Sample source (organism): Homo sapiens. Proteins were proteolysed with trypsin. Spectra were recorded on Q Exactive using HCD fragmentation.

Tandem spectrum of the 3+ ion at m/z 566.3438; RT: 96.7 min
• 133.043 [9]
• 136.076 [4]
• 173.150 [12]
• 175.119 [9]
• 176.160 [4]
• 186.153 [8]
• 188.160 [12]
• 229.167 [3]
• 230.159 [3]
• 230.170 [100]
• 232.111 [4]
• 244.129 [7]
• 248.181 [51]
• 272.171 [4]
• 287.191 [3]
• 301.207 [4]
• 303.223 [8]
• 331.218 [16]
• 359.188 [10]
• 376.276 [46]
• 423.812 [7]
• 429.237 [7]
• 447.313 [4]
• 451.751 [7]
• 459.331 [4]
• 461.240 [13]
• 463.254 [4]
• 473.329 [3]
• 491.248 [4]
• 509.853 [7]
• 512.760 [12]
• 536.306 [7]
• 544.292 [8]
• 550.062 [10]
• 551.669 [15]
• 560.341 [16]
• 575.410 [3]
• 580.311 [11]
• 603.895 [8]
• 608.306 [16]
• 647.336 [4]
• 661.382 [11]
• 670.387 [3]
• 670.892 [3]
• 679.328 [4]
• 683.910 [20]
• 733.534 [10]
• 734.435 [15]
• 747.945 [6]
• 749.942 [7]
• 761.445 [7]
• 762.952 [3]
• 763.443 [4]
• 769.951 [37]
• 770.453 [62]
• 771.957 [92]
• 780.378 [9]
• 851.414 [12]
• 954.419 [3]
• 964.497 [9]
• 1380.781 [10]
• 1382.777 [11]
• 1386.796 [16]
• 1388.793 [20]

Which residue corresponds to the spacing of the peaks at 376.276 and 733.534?
Observed difference: 357.258. Matching residue: lysine (K) with a TMT 6/10/11-plex tag. Residue mass: 357.258.

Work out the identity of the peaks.
imm C(cam) 133.043, intact tag 230.170, a1 303.223, b1 331.218, y1 376.276, y3^2 423.812, y4^2 459.331, a2 463.254, b2 491.248, y5^2 509.853, precursor-18^3 560.341, y7^2 603.895, b8^2 661.382, b4 679.328, y8^2 683.910, y2 733.534, b5 780.378, b6 851.414, b7 964.497

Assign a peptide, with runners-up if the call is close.
(+229.16)-TC(+57.02)STTALK(+229.16)K(+229.16)
Assignment confidence: confident, 99%
Other possibilities: n/a

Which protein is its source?
Heterochromatin protein 1-binding protein 3 (HP1BP3, Q5SSJ5), residues 358 to 366.

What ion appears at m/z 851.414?
Peak at m/z 851.414, assigned b6: the first 6 residues (TCSTTA), charge 1+.

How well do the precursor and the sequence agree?
Calculation gives m/z 566.3460, hence an error of -3.9 ppm.